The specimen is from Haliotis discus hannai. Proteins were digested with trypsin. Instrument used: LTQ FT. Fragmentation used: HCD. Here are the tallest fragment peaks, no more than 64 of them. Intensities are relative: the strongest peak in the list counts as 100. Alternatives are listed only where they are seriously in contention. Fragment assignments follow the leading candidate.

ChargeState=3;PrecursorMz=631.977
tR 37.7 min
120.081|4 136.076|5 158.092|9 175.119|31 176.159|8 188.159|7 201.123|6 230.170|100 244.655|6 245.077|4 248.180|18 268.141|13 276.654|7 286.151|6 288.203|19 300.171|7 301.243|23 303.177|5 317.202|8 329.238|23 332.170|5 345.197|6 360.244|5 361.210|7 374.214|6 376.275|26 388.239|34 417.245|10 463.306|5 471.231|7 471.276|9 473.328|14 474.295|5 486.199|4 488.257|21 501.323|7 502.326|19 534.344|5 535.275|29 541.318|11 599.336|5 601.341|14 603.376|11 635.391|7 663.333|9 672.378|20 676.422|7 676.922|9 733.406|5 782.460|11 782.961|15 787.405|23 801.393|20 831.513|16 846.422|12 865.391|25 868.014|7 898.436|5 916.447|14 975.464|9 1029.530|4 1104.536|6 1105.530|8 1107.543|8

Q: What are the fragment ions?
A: y1-NH3 158.092, y1 175.119, tag ion 230.170, y2-NH3 286.151, y2 303.177, b1 317.202, a2 360.244, y3 374.214, b2 388.239, y4-NH3 471.231, b3-CH4SO 471.276, y4 488.257, b3 535.275, b4-CH4SO 599.336, y5 601.341, b4 663.333, y6 672.378, y7 787.405, b6-CH4SO 801.393, b6 865.391, y8-H2O 898.436, y8 916.447, y9 1029.530

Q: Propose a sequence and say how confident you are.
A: (tmt)-SAM(ox)QSDLEDAINAQR
ID confidence: 99%

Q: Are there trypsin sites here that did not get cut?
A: No, none.